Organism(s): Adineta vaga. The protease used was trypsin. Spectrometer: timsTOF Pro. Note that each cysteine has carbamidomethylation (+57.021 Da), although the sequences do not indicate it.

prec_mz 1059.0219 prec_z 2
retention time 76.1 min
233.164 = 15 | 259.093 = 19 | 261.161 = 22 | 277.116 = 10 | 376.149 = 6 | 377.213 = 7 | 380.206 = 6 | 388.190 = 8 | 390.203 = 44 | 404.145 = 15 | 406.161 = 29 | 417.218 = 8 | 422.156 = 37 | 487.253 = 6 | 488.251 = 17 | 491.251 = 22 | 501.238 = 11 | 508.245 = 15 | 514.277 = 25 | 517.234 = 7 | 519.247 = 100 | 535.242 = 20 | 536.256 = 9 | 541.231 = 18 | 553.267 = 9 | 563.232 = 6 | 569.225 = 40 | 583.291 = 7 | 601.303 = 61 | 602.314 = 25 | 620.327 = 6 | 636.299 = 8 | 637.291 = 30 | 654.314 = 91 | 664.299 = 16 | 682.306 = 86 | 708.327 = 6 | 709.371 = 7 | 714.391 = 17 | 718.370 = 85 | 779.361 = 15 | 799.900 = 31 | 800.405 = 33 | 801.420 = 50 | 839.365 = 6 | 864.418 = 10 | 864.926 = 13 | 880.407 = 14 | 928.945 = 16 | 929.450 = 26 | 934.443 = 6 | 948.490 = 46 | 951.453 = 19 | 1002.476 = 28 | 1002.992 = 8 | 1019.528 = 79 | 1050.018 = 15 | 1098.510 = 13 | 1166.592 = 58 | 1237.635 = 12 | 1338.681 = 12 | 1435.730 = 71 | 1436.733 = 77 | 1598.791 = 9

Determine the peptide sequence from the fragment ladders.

At charge 2+, a precursor m/z of 1059.0219 gives a neutral mass of 2116.029 Da.

y series | from C-terminus | start H2O + H+ (19.018):
y ion 377.213: +358.195 = a gap (residues unknown)
y ion 514.277: +137.064 = H
y ion 601.303: +87.026 = S
y ion 714.391: +113.088 = L/I
y ion 801.420: +87.029 = S
y ion 948.490: +147.070 = F
y ion 1019.528: +71.038 = A
y ion 1166.592: +147.064 = F
y ion 1237.635: +71.043 = A
y ion 1338.681: +101.046 = T
y ion 1435.730: +97.049 = P
y ion 1598.791: +163.061 = Y
From the final y ion to the full peptide (MH+): 518.25 = a gap (residues unknown)

Take a proton (1.007) as the start and read the b series from the N-terminus:
b2 261.161: +260.154 = maybe F + L/I; order not shown
b3 390.203: +129.042 = E
b4 519.247: +129.044 = E
b5 682.306: +163.059 = Y
b6 779.361: +97.055 = P
b7 880.407: +101.046 = T
b8 951.453: +71.046 = A
b9 1098.510: +147.057 = F

Putting the steps together: (260.154 Da)EEYPTAFAFSLSH(358.195 Da). This is not a full sequence. Mass does not tell L from I, so L stands for either.

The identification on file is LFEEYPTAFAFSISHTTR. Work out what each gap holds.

260.154 = LF (calculated 260.152)
358.195 = TTR (calculated 358.196)
The peptide's calculated mass is 2116.027 Da.

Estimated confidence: confident
Annotation: 377.21 (y(3)), 514.28 (y(4)), 601.30 (y(5)), 714.39 (y(6)), 801.42 (y(7)), 948.49 (y(8)), 1019.53 (y(9)), 1166.59 (y(10)), 1237.64 (y(11)), 1338.68 (y(12)), 1435.73 (y(13)), 718.37 (y(13)++), 1598.79 (y(14)), 799.90 (y(14)++), 864.42 (y(15)++), 928.95 (y(16)++), 1002.48 (y(17)++), 261.16 (b(2)), 390.20 (b(3)), 519.25 (b(4)), 682.31 (b(5)), 779.36 (b(6)), 880.41 (b(7)), 951.45 (b(8)), 1098.51 (b(9)), 583.29 (y(5)-H2O), 709.37 (y(13)-H2O++), 501.24 (b(4)-H2O), 664.30 (b(5)-H2O), 233.16 (a(2)), 491.25 (a(4)), 654.31 (a(5)), 1050.02 (precursor-H2O++), 259.09 (int EE), 277.12 (int FE), 404.15 (int EEY-H2O), 406.16 (int FEE), 422.16 (int EEY), 488.25 (int PTAFA), 569.23 (int FEEY), 800.41 (y(14)++ isotope), 864.93 (y(15)++ isotope), 929.45 (y(16)++ isotope), 1436.73 (y(13) isotope)